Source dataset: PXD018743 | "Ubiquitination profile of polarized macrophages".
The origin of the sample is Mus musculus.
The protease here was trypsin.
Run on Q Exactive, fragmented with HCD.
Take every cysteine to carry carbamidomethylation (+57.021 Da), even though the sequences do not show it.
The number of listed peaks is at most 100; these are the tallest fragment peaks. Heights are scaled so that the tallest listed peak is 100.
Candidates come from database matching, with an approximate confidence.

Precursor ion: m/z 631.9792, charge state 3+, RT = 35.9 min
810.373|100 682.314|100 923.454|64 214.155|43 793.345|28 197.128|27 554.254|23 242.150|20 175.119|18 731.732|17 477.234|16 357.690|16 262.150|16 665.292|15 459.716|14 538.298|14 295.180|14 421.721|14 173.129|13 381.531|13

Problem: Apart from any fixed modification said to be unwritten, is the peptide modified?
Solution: Yes, the peptide carries a diglycine remnant of ubiquitin on K4.

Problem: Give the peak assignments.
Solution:
ion	m/z
y1+	175.119
y2+	262.150
y4+	554.254
y5+	682.314
y6+	810.373
y7+	923.454
b2+	242.150
y5-NH3+	665.292
y6-NH3+	793.345
b4-NH3+	538.298
b7-H2O++	477.234
a2+	214.155

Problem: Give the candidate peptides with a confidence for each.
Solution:
* QIAK[+114.0429]CQQLQQEYSR | confident

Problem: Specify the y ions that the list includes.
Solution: y1, y2, y4, y5, y6 and y7.